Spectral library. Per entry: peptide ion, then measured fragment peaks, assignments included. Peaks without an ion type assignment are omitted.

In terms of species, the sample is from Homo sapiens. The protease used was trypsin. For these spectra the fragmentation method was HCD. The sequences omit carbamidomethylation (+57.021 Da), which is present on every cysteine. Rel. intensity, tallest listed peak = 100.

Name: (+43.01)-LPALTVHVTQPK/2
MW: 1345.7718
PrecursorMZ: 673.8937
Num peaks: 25
129.10 33 a1
141.10 31 internal PA-CO
147.11 25 y1
169.10 66 internal PA
226.16 16 a2
237.14 14 internal VH
244.17 100 y2
254.15 31 b2
282.18 56 internal PAL
325.19 24 b3
355.20 20 y6++
383.23 23 internal PALT
437.25 15 internal TVHV
466.24 21 internal HVTQ
473.27 36 y4
511.80 26 y9++
547.33 19 y10++
572.34 26 y5
595.85 92 y11++
619.36 14 internal PALTVH
709.40 75 y6
808.47 39 y7
909.52 70 y8
1022.60 40 y9
1093.64 31 y10
Estimated confidence: secure

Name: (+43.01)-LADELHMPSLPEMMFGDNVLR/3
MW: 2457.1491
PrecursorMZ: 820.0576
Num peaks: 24
120.08 46 imm(F)
129.10 32 a1
157.10 24 b1
175.12 43 y1
199.11 36 internal PE-CO
213.16 12 internal VL
227.10 100 internal PE
228.13 20 b2
358.14 23 internal PEM
434.17 16 internal FGDN
472.21 25 b4
501.31 48 y4
585.29 18 b5
673.36 94 y6
722.35 50 b6
853.39 48 b7
951.47 56 y8
1037.48 26 b9
1082.51 45 y9
1085.99 17 b19++
1150.56 45 b10
1211.57 21 y10
1308.62 27 y11
1376.67 16 b12
Estimated confidence: secure

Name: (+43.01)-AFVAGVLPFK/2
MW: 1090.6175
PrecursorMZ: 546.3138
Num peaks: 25
115.05 7 b1
120.08 100 imm(F)
129.10 7 y1-H2O
130.09 4 y1-NH3
147.11 10 y1
217.13 5 internal PF-CO
219.15 10 internal FV-CO
228.13 7 internal VAG
234.12 7 a2
245.13 6 internal PF
247.14 4 internal FV
262.12 85 b2
294.18 6 y2
318.18 4 internal FVA
333.19 8 a3
361.19 35 b3
373.22 5 y3-H2O
391.23 78 y3
432.22 6 b4
489.24 9 b5
504.32 17 y4
660.41 40 y6
731.44 68 y7
830.51 20 y8
977.58 5 y9
Estimated confidence: secure

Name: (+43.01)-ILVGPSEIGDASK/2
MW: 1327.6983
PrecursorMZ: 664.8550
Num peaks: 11
129.10 33 a1
147.11 14 y1
157.10 60 b1
244.09 8 internal GDA
270.18 100 b2
369.25 16 b3
452.22 21 y9++
477.23 14 y5
903.44 37 y9
960.46 80 y10
1059.53 20 y11
Estimated confidence: secure